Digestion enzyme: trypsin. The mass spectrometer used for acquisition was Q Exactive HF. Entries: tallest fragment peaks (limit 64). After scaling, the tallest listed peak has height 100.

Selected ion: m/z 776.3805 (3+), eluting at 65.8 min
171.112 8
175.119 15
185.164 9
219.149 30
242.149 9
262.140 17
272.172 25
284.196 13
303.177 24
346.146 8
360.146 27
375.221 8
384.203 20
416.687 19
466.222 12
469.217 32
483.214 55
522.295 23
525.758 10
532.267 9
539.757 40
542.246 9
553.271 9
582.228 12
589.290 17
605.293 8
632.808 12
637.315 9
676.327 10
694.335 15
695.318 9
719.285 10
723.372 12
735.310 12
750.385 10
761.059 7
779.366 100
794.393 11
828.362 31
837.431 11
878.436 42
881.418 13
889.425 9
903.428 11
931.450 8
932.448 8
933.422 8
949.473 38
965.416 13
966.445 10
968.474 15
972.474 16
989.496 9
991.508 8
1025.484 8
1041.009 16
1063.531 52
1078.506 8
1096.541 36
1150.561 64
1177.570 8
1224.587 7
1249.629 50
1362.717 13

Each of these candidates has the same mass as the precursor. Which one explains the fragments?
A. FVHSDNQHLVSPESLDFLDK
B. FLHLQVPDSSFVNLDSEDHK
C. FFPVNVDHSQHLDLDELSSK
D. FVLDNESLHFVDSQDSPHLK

A. Compare the matched b and y ions: 23 for A, 0 for B, 1 for C and 2 for D.

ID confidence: secure, 99%
Fragment matches:
* 219.149 = a2
* 262.140 = y2
* 375.221 = y3
* 384.203 = b3
* 483.214 = b8++
* 522.295 = y4
* 532.267 = y9++
* 539.757 = b9++
* 542.246 = int. PESLD
* 589.290 = b10++
* 632.808 = b11++
* 637.315 = y5
* 694.335 = y18+++
* 750.385 = y13++
* 828.362 = b7
* 837.431 = y7
* 903.428 = b16++
* 965.416 = b8
* 972.474 = y17++
* 1041.009 = y18++
* 1063.531 = y9
* 1078.506 = b9
* 1150.561 = y10
* 1177.570 = b10
* 1249.629 = y11
* 1362.717 = y12